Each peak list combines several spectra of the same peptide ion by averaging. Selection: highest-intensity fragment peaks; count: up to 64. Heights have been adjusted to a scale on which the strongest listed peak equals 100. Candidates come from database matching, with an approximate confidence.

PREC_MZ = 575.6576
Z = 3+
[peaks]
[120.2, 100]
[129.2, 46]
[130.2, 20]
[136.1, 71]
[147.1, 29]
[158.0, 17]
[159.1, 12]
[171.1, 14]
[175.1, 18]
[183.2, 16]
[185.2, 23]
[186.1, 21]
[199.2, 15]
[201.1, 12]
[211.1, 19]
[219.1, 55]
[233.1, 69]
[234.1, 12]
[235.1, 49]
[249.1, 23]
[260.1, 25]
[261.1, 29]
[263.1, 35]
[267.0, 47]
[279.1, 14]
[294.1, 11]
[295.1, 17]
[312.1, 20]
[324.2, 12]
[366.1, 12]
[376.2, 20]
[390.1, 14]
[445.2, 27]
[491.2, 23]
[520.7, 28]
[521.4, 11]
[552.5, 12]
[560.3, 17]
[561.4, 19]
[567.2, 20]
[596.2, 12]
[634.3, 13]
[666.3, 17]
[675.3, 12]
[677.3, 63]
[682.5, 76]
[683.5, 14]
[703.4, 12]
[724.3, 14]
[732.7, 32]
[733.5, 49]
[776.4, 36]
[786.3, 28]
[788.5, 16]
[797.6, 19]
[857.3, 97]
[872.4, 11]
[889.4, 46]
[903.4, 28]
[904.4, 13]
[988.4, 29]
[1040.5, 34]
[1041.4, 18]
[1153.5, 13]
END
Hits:
* IFTPLLHDIDDGKLK (99%)
Mods: none
Formula: C80H129N19O23
Calculated mass: 1723.9509 Da
Backbone bonds with an ion: 12 of 14
Fragment annotation:
| m/z | ion |
|---|---|
| 147.1 | y1 |
| 260.1 | y2 |
| 445.2 | y4 |
| 560.3 | y5 |
| 675.3 | y6 |
| 788.5 | y7 |
| 903.4 | y8 |
| 1040.5 | y9 |
| 520.7 | y9++ |
| 1153.5 | y10 |
| 634.3 | y11++ |
| 682.5 | y12++ |
| 732.7 | y13++ |
| 261.1 | b2 |
| 733.5 | b13++ |
| 233.1 | a2 |
| 120.2 | immonium F |
| 904.4 | y8 isotope |
| 1041.4 | y9 isotope |

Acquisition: Taxon: Zea mays. Fragmentation by HCD. Low-resolution MS/MS; allow 0.5 m/z on fragment masses.